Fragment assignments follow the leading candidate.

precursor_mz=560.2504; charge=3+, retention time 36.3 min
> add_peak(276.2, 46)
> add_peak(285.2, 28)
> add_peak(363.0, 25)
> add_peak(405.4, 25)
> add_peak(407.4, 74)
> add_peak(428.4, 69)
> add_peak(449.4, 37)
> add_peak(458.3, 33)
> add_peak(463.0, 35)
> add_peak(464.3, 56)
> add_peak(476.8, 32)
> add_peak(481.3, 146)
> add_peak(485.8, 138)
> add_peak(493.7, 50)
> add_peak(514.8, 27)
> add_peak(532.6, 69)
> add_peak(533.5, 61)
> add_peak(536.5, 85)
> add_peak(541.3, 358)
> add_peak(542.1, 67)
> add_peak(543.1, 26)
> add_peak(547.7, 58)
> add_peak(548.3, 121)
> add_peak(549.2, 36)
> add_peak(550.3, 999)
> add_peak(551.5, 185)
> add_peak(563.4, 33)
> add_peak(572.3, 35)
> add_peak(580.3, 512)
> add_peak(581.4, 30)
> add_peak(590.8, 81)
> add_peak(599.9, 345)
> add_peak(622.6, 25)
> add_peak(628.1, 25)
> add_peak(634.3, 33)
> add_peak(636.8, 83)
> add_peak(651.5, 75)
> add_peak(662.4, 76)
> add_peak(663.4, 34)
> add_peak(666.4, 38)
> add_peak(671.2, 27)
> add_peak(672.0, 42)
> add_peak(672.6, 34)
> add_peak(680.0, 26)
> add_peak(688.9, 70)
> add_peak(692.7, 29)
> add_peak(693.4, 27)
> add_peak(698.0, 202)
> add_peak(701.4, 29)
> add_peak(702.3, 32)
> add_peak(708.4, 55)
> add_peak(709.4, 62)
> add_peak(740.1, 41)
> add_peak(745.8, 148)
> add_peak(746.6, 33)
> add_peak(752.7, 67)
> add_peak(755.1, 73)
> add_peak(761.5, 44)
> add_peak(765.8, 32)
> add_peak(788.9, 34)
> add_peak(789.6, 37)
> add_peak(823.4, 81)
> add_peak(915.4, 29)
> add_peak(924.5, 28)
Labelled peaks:
276.2: y2 +TR
536.5: y4 +EM
651.5: y5 +D
708.4: y6 +G
823.4: y7 +D
485.8: y8++ +M(ox)
550.3: y9++ +E
599.9: y10++ +V
698.0: y12++ +PV
285.2: b3 +VAN
481.3: b5 +PV
580.3: b6 +V
709.4: b7 +E
636.8: b12++
541.3: y9-H2O++
590.8: y10-H2O++
581.4: b6 M+1
First choice: VANPVVEM(ox)DGDEMTR
Chance of being right: 99%
Modified residues: oxidation on M8
Monoisotopic mass: 1677.7338 Da
Matched intensity: 59%
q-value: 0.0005
Measured neutral mass: 1677.729 Da
Residues whose order the peaks leave open: V1-N3, P4-V5, T14-R15

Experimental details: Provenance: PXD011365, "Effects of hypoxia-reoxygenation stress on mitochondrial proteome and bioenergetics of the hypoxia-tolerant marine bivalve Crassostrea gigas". Organism: Magallana gigas. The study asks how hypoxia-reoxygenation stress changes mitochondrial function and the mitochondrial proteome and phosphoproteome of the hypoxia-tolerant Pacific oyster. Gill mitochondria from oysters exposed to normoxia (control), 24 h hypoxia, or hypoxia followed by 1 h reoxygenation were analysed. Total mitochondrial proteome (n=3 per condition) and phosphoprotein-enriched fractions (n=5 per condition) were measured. enzyme=trypsin. MS2 fragmentation method: CID. MS2 resolution: low (0.5 m/z tolerance).